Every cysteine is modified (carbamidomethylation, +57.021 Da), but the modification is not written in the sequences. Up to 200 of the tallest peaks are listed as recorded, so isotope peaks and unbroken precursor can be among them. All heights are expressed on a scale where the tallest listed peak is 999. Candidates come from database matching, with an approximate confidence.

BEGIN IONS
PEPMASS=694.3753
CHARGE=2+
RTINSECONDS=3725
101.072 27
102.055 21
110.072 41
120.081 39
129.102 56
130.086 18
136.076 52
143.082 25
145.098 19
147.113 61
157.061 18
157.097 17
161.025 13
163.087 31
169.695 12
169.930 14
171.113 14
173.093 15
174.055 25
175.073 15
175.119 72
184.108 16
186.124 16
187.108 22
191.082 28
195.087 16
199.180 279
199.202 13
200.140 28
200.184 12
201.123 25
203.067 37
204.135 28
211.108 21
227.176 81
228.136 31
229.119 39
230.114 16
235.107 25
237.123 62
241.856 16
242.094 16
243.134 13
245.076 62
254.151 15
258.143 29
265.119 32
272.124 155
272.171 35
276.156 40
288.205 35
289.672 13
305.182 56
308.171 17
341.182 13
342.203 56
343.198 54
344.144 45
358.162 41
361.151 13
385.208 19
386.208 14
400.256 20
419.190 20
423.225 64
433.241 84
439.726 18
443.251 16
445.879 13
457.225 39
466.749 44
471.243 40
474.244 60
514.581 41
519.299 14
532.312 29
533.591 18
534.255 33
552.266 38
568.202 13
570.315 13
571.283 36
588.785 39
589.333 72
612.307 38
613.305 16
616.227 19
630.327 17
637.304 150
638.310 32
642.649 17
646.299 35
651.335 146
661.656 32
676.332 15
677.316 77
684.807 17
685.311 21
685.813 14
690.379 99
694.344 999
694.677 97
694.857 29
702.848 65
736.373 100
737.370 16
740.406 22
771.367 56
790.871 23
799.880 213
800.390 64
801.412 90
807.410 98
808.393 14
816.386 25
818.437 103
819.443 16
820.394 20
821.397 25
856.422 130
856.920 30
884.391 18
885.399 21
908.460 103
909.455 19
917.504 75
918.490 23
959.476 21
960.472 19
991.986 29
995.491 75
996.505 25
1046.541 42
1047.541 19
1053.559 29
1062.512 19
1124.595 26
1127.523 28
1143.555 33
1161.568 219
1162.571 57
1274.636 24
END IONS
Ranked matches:
- IIDEVQTGVGATGK (99%)
Chemical formula: C59H102N16O22
Theoretical neutral mass: 1386.7355 Da
Matched intensity: 28%
Cleavages seen: 11 of 13
Measured neutral mass: 1386.736 Da
Peptide ends: one end was not made by the enzyme
Annotated peaks: [(101.072, "immonium Q"), (102.055, "immonium E"), (129.102, "y1-H2O"), (130.086, "y1-NH3"), (147.113, "y1"), (186.124, "y2-H2O"), (187.108, "y2-NH3"), (199.180, "a2"), (200.184, "a2 isotope"), (204.135, "y2"), (227.176, "b2"), (228.136, "internal VGA"), (230.114, "internal GAT"), (258.143, "internal TGV"), (305.182, "y3"), (342.203, "b3"), (344.144, "internal DEV"), (358.162, "internal IDE"), (433.241, "y5"), (443.251, "a4"), (471.243, "b4"), (532.312, "y6"), (570.315, "b5"), (589.333, "y7"), (690.379, "y8"), (801.412, "y9-NH3"), (818.437, "y9"), (819.443, "y9 isotope"), (917.504, "y10"), (1046.541, "y11"), (1047.541, "y11 isotope"), (1143.555, "y12-H2O"), (1161.568, "y12"), (1162.571, "y12 isotope")]

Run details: enzyme=trypsin. Fragmentation technique: HCD.